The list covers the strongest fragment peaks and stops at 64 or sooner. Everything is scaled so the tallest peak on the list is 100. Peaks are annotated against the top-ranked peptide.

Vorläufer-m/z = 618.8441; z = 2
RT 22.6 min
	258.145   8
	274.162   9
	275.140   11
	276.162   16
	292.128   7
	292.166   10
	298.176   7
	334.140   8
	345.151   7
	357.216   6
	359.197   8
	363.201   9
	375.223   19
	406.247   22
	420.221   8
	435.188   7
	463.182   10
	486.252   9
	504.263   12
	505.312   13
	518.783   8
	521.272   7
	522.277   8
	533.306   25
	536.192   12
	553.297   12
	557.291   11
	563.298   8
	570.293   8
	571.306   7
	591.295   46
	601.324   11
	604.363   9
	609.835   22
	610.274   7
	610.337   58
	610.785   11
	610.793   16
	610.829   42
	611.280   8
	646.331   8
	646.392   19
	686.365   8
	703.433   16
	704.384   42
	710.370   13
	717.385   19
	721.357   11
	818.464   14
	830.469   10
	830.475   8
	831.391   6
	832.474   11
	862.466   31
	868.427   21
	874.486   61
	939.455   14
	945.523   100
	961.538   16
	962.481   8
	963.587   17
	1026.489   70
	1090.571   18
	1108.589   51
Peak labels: 375.223 y3; 504.263 y4; 591.295 y5; 704.384 y6; 874.486 y8; 945.523 y9; 1108.589 y10; 292.166 b2; 363.201 b3; 420.221 b4; 533.306 b5; 646.392 b6; 862.466 b8; 961.538 b9; 1090.571 b10; 258.145 y2-H2O; 357.216 y3-H2O; 486.252 y4-H2O; 686.365 y6-H2O; 275.140 b2-NH3; 505.312 a5; 609.835 parent-H2O^2; 610.337 parent-NH3^2; 292.128 internal-YAG
Candidates, best first:
  KYAGIISEVEK (confident, 99%)
Share of listed intensity explained: 54%; Backbone bonds with an ion: 10 of 10; Order not fixed by the main ion series: none

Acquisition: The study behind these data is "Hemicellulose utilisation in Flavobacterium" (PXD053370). Sample source (organism): Flavobacterium sp. F52. Sample conditions: strain: DSM2064 (UW101); material: whole cells; medium: minimal A medium with glucose. Proteins were cut into peptides with trypsin. Mass spectrometer: Orbitrap Fusion.